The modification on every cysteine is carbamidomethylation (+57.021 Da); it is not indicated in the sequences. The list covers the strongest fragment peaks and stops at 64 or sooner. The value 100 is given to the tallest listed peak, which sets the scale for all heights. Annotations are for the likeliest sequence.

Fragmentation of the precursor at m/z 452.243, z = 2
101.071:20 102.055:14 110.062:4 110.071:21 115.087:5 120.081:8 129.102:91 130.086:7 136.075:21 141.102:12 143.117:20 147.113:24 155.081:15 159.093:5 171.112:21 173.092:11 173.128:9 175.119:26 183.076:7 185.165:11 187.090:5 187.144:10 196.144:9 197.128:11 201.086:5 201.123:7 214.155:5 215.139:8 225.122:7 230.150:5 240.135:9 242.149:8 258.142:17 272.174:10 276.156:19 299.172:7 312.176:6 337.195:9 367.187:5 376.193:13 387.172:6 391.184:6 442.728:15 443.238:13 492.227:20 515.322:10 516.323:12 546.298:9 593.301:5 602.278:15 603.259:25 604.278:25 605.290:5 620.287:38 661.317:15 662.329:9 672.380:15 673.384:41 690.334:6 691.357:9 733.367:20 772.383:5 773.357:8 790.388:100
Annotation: y7 = 790.39; y1-H2O = 129.10; y5 = 620.29; y5-NH3 = 603.26; y1 = 147.11; b2 = 171.11; Imm-Q = 101.07; a2 = 143.12; y4 = 492.23; y6 = 733.37; y2 = 276.16; y2-H2O = 258.14; y5-H2O = 602.28; Imm-E = 102.06; precursor-H2O++ = 443.24; y7-NH3 = 773.36; y1-NH3 = 130.09; int(GIQ) = 299.17; y3 = 391.18; y7-H2O = 772.38; y6++ = 367.19
Rank 1: LGIQTDEK (prob. 99%)
Modifications: none
Explained intensity: 52%
Protein's organism: Cricetulus griseus
Neutral mass: 902.471 Da
Order not fixed by the main ion series: none

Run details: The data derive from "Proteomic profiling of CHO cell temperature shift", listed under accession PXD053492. This sample is of Cricetulus griseus origin. Recorded for this sample: strain: CHO-K1 (monoclonal antibody producing); material: cells; medium: SFM-II; treatment: 37 °C (no shift). Proteolysis: trypsin. The mass spectrometer used was Orbitrap Eclipse, with HCD as the fragmentation method.